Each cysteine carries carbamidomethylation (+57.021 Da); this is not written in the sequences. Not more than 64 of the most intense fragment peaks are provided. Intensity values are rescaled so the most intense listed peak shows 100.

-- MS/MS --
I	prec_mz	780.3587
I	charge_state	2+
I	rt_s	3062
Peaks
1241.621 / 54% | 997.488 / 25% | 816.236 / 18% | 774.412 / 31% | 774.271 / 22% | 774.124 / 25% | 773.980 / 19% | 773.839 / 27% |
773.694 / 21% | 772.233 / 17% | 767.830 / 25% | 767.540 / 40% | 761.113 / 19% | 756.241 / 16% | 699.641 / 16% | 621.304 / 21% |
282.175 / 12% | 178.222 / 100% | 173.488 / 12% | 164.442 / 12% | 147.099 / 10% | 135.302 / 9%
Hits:
  GTCPFGSK(+114.04)CLYR	tentative, 60%
  anything else	tentative, 40%
Measured neutral mass: 1558.703 Da
Assignments:
997.488  y7
1241.621  y9
621.304  y9^2

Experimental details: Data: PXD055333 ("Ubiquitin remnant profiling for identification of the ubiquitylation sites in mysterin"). The sample derives from Homo sapiens. Sample details: strain: HEK293T; material: cells; genotype: mysterin RING finger mutant (H4014N) overexpression; extract: K-ε-GG ubiquitin remnant peptide enrichment. Proteins were digested with trypsin. Fragmentation by HCD; spectra measured on Orbitrap Fusion Lumos.